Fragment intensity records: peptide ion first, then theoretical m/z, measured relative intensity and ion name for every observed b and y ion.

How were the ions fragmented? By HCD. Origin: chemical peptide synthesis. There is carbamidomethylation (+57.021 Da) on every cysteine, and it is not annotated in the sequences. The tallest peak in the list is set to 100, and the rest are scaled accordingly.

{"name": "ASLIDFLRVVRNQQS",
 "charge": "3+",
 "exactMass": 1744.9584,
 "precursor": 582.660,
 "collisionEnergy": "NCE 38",
 "ions": {"106.050": [3, "y1"], "159.076": [14, "b2"], "234.108": [3, "y2"], "272.160": [3, "b3"], "493.778": [2, "y8²⁺"], "550.320": [4, "y9²⁺"], "557.835": [2, "b10²⁺"], "623.854": [70, "y10²⁺"], "632.311": [4, "y5"], "681.368": [91, "y11²⁺"], "731.379": [5, "y6"], "737.910": [100, "y12²⁺"], "794.452": [59, "y13²⁺"], "830.448": [7, "y7"], "837.968": [29, "y14²⁺"]}}

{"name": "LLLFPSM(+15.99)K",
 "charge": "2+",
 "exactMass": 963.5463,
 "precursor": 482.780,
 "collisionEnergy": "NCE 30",
 "ions": {"147.113": [2, "y1"], "227.175": [77, "b2"], "239.620": [2, "y4²⁺"], "294.148": [8, "y2"], "313.154": [3, "y5²⁺"], "340.259": [13, "b3"], "381.180": [6, "y3"], "478.233": [100, "y4"], "625.301": [42, "y5"], "738.385": [59, "y6"], "851.470": [10, "y7"]}}

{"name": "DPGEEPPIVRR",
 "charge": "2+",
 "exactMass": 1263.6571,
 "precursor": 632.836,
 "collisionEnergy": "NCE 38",
 "ions": {"175.119": [31, "y1"], "213.087": [8, "b2"], "270.108": [8, "b3"], "320.716": [6, "y5²⁺"], "331.220": [3, "y2"], "369.243": [50, "y6²⁺"], "399.151": [7, "b4"], "433.764": [3, "y7²⁺"], "526.796": [8, "y9²⁺"], "528.194": [3, "b5"], "575.322": [100, "y10²⁺"], "640.425": [9, "y5"], "737.478": [26, "y6"], "866.521": [5, "y7"], "1052.585": [4, "y9"]}}